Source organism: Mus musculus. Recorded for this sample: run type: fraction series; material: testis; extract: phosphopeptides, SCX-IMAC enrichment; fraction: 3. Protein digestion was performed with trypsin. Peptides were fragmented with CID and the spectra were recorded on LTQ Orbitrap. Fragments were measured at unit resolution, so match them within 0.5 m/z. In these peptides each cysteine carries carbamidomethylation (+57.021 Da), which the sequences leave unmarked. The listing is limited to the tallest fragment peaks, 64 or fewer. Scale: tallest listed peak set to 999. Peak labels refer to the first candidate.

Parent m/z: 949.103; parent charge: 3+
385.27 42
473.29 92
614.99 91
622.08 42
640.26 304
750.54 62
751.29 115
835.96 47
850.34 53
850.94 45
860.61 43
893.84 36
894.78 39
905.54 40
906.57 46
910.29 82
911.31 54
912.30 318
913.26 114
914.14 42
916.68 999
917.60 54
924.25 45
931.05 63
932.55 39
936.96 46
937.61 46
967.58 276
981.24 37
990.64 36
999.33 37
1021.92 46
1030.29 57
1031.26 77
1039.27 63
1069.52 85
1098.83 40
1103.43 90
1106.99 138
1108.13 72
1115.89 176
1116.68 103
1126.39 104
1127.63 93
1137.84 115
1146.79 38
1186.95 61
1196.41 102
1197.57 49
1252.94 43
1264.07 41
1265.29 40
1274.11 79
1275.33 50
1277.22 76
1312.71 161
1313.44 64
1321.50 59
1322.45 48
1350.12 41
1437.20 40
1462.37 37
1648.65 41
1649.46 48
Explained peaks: 916.68 prec-H3PO4^3+, 912.30 b8, 640.26 y6, 967.58 y19^2+, 1115.89 y22^2+, 1312.71 b25-H2O^2+, 1106.99 y22-H2O^2+, 1137.84 b22-H3PO4^2+, 751.29 y7-NH3 or b14-H2O^2+, 913.26 b8 isotope, 1126.39 y11, 1196.41 y23^2+, 473.29 y5, 614.99 y13-H3PO4^2+, 1103.43 b21^2+, 1069.52 y10, 1321.50 b25^2+, 1649.46 b15 isotope, 860.61 b16^2+, 1648.65 b15, 1350.12 b26^2+, 999.33 b9
Candidates, best first:
1. VLELCPSISFQSTGEAGDSVQS[Phospho]PTAGK (firm, 98%)
Mods: phosphorylation on S22
Monoisotopic mass: 2844.2889 Da
Backbone bonds with an ion: 11 of 26
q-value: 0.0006
Protein match: SURP and G-patch domain-containing protein 2 (Sugp2, Q8CH09)
Organism: Mus musculus
Order taken from the database: V1-L4, P6-I8, F10-E15, D18-Q21, P23-A25